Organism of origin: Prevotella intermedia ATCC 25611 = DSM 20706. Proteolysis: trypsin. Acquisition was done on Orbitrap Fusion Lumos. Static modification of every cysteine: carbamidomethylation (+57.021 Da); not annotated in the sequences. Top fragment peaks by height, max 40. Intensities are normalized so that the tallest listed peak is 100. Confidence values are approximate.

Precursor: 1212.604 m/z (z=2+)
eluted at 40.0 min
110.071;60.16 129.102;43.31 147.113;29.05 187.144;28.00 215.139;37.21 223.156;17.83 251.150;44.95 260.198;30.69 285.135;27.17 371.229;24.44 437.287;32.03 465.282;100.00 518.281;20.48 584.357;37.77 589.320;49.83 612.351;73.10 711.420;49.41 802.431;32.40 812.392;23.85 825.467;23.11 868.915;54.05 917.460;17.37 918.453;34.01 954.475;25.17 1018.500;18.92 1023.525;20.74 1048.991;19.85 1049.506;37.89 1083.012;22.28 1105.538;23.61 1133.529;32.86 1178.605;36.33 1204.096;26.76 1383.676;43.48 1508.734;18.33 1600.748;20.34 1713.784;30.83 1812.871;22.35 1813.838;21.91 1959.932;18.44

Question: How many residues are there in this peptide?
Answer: Peptide length = 21 residues.

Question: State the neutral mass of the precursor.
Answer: The expression (m/z − 1.00728) × 2 evaluates to 2423.193 Da.

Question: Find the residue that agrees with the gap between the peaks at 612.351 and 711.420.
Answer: Spacing 99.069 -> valine (V), residue mass 99.068.

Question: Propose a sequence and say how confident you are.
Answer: TILHFVNSEHLTDDNVAEELK (confidence 99%)

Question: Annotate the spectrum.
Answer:
- b4, 465.28
- b5, 612.35
- immonium H, 110.07
- b15²⁺, 868.92
- y5, 589.32
- b6, 711.42
- int. LH, 251.15
- y12, 1383.68
- y1-H2O, 129.10
- a5, 584.36
- b2, 215.14
- b10, 1178.61
- b16²⁺, 918.45
- y10, 1133.53
- y7, 802.43
- a4, 437.29
- y15, 1713.78
- y2, 260.20
- y1, 147.11
- a2, 187.14
- int. HF, 285.14
- prec-NH3²⁺, 1204.10
- y3-H2O, 371.23
- y19²⁺, 1105.54
- b7, 825.47
- y16, 1812.87
- b19²⁺, 1083.01
- b9-H2O, 1023.53
- y4, 518.28
- y18²⁺, 1048.99
- b18²⁺, 1018.50
- y17, 1959.93
- int. LH-CO, 223.16
- y8, 917.46